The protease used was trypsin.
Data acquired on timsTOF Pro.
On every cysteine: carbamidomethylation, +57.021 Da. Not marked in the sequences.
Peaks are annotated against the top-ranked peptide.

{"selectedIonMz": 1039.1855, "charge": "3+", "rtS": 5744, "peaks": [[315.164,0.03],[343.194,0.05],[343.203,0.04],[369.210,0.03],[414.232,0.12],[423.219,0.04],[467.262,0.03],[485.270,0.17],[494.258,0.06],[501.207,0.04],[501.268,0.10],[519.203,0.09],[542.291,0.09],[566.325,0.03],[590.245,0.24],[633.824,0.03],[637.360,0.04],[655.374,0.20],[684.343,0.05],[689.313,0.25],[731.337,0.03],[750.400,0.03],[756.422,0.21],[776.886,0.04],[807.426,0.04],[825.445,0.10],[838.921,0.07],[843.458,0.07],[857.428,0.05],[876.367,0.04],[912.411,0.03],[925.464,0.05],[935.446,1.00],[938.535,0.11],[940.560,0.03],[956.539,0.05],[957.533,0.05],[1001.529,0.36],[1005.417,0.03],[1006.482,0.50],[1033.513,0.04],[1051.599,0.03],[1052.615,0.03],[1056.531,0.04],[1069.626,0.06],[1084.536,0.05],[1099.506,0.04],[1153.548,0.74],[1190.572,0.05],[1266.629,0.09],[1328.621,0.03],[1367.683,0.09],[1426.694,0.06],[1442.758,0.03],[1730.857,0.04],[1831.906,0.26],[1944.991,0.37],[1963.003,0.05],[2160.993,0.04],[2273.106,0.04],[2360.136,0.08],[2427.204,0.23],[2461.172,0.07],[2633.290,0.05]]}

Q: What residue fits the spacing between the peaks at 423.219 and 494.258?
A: Subtraction gives 71.039, which matches the residue mass of alanine (A) (71.037).

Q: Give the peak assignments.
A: 423.22 -> y3 | 494.26 -> y4 | 935.45 -> y8 | 1006.48 -> y9 | 1153.55 -> y10 | 1266.63 -> y11 | 633.82 -> y11(2+) | 1367.68 -> y12 | 684.34 -> y12(2+) | 2273.11 -> y20 | 2360.14 -> y21 | 2461.17 -> y22 | 343.19 -> b4 | 414.23 -> b5 | 485.27 -> b6 | 542.29 -> b7 | 655.37 -> b8 | 756.42 -> b9 | 843.46 -> b10 | 956.54 -> b11 | 1069.63 -> b12 | 1963.00 -> b20 | 467.26 -> b6-H2O | 637.36 -> b8-H2O | 825.45 -> b10-H2O | 938.54 -> b11-H2O | 1051.60 -> b12-H2O | 1730.86 -> b18-H2O | 1831.91 -> b19-H2O | 1944.99 -> b20-H2O | 1033.51 -> parent-NH3(3+)

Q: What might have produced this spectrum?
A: TAVAAAGLTSLLENEGSYTIFAPTNEAFEK
Posterior probability: 0.99
Other contenders: n/a